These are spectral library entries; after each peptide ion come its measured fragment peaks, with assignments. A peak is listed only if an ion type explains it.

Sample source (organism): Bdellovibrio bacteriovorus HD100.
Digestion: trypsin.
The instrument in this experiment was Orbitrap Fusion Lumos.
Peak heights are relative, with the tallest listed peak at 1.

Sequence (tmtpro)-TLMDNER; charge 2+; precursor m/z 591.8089
879.455;0.08 (b5)
777.354;0.09 (y6)
765.411;0.34 (b4)
664.271;0.05 (y5)
650.386;0.14 (b3)
647.245;0.05 (y5-NH3)
533.231;0.05 (y4)
519.345;0.23 (b2)
516.203;0.08 (y4-NH3)
418.204;1.00 (y3)
406.262;0.14 (b1)
401.176;0.15 (y3-NH3)
305.213;0.10 (cleaved tag)
304.161;0.05 (y2)
287.135;0.04 (y2-NH3)
244.092;0.03 (NE internal)
175.119;0.34 (y1)
Conf.: 99%

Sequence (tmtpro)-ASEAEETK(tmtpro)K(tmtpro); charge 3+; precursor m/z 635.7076
1113.709;0.21 (y4)
1022.494;0.23 (b7)
984.674;0.26 (y3)
921.443;0.59 (b6)
792.402;0.47 (b5)
765.437;0.89 (y8^2)
727.901;0.45 (b8^2)
721.922;0.20 (y7^2)
663.361;0.42 (b4)
657.399;0.39 (y6^2)
629.703;0.71 (p-H2O^3)
592.324;0.70 (b3)
557.358;0.37 (y4^2)
492.838;0.31 (y3^2)
463.283;0.22 (b2)
451.319;1.00 (y1)
442.313;0.26 (y2^2)
376.251;0.81 (b1)
348.256;0.25 (a1)
305.214;0.64 (cleaved tag)
Conf.: 99%

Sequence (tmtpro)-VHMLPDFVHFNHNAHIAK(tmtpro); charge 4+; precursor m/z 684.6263
976.514;0.32 (y14^2 13C)
976.014;0.17 (y14^2)
785.467;0.21 (b4)
772.502;0.11 (y4)
746.906;0.21 (y10^2)
672.383;0.31 (b3)
541.341;0.58 (b2)
522.356;0.63 (y2)
499.276;0.13 (b6^2)
451.320;1.00 (y1)
404.281;0.45 (b1)
360.156;0.12 (PDF internal)
336.694;0.35 (b3^2)
305.215;0.16 (cleaved tag)
271.174;0.55 (b2^2)
110.071;0.70 (H immonium)
Conf.: 99%